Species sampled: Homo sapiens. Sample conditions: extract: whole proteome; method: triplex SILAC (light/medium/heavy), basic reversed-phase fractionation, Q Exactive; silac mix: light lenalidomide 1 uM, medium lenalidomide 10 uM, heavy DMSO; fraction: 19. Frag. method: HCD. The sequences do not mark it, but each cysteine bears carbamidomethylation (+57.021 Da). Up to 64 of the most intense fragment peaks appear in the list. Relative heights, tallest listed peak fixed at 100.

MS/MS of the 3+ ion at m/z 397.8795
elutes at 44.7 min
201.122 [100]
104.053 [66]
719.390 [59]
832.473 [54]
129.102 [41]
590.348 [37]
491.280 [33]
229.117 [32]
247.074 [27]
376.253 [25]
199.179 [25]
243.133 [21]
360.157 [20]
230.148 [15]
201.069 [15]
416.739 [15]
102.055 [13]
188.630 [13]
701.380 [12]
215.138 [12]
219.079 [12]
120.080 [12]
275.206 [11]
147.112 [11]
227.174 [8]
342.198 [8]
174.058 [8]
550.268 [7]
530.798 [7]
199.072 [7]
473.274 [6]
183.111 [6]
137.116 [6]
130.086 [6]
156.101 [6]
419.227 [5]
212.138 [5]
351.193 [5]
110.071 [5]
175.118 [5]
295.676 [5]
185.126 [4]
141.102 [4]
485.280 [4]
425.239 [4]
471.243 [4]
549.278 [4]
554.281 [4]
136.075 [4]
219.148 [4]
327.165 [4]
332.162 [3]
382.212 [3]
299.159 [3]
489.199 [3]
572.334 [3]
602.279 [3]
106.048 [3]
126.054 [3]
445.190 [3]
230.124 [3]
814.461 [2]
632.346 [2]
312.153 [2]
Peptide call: MDILEVDTKK
Assignment confidence: very high, 99%
Competing matches: none close
Modifications: none; Calculated monoisotopic mass: 1190.6217 Da; Cleavages seen: 9 of 9; Precursor neutral mass: 1190.617 Da
Peak annotations: 102.055 -> imm. E; 104.053 -> imm. M; 129.102 -> y1-18; 130.086 -> y1-17; 147.112 -> y1; 188.630 -> y3^2+; 199.179 -> internal IL-28; 201.122 -> internal DI-28; 212.138 -> internal TK-18; 215.138 -> internal LE-28; 219.079 -> a2; 227.174 -> internal IL; 229.117 -> internal DI; 230.148 -> internal TK; 243.133 -> internal LE; 247.074 -> b2; 275.206 -> y2; 295.676 -> y5^2+; 332.162 -> a3; 342.198 -> internal DIL; 351.193 -> y6-18^2+; 360.157 -> b3; 376.253 -> y3; 416.739 -> y7^2+; 445.190 -> internal EVDT; 471.243 -> internal DILE; 473.274 -> y4-18; 491.280 -> y4; 530.798 -> y9^2+; 572.334 -> y5-18; 590.348 -> y5; 602.279 -> b5; 701.380 -> y6-18; 719.390 -> y6; 814.461 -> y7-18; 832.473 -> y7